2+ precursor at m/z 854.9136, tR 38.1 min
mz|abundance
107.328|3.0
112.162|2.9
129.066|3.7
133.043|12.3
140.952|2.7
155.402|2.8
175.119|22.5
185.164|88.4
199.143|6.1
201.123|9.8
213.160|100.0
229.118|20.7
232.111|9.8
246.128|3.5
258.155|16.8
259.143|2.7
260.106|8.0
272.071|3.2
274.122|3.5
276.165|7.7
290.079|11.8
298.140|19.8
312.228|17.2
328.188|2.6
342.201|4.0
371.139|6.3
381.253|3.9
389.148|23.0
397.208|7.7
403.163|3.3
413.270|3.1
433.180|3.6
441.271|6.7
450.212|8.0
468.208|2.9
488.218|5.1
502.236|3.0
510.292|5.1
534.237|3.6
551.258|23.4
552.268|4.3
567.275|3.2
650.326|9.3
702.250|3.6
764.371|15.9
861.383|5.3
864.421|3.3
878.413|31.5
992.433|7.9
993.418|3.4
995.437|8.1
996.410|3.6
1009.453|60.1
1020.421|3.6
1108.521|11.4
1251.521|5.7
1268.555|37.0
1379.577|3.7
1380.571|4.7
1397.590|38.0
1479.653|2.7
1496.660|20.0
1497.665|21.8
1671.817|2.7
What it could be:
1. LVVEC[+57.0215]VMNNVTC[+71.0371]TR - 0.90
Modified residues: carbamidomethylation on C5 and propionamide on C12; Bond coverage: 12 of 13; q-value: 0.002; Source protein: Fatty acid-binding protein 5 (FABP5, Q01469); Residues: 116-129; Precursor neutral mass: 1707.813 Da; Order not fixed by the main ion series: L1-V2
Ion assignments: 213.160 is b2, 185.164 is a2, 1009.453 is y8, 1397.590 is y11, 1268.555 is y10, 878.413 is y7, 551.258 is y4, 389.148 is internal VEC[+57.0215], 175.119 is y1, 1497.665 is y12 isotope, 229.118 is internal VE, 1496.660 is y12, 312.228 is b3, 258.155 is y2-H2O, 764.371 is y6, 133.043 is Imm-C(cam), 290.079 is internal EC[+57.0215], 1108.521 is y9, 201.123 is internal VT, 232.111 is internal C[+57.0215]V-CO, 650.326 is y5, 260.106 is internal C[+57.0215]V, 450.212 is y3, 992.433 is y8-NH3, 276.165 is y2, 441.271 is b4, 371.139 is internal VEC[+57.0215]-H2O, 199.143 is internal VV, 1251.521 is y10-NH3, 861.383 is y7-NH3, 488.218 is internal VVEC[+57.0215], 1380.571 is y11-NH3, 1379.577 is y11-H2O, 534.237 is y4-NH3, 272.071 is internal EC[+57.0215]-H2O, 328.188 is internal VVE

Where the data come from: The sample was obtained from Homo sapiens. The proteins underwent trypsin digestion. Fragment spectra were generated by HCD and measured on LTQ Orbitrap Velos.